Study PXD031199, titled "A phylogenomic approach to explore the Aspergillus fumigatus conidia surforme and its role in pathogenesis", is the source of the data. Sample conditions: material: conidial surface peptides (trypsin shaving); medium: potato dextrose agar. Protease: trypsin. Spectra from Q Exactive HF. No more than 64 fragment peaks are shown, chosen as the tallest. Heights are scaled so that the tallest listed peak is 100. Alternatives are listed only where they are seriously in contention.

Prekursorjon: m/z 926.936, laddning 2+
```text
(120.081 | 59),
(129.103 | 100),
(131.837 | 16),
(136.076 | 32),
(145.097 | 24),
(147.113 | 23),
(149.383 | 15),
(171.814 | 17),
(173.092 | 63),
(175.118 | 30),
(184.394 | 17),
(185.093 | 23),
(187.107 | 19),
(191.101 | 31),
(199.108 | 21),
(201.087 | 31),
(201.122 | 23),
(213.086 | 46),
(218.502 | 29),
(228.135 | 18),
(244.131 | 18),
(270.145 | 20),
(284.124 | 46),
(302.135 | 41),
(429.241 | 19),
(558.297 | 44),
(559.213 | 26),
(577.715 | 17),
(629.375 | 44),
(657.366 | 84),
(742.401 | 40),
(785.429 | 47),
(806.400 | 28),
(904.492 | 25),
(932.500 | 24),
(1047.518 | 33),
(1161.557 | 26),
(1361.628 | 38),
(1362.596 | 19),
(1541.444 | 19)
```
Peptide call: SRGTGVVQFDNAETAETA (fairly high)
Share of listed intensity explained: 43% | Precursor neutral mass: 1851.857 Da | Peptide ends: one end was not made by the enzyme | Order not shown by the fragments: S1-V6, A12-E13, T14-E16, T17-A18
Fragment assignments:
120.081 Imm-F
173.092 y2-H2O
191.101 y2
302.135 y3-H2O
558.297 b6
629.375 a7
657.366 b7
785.429 b8
904.492 a9
932.500 b9
1047.518 b10
1161.557 b11
1361.628 b13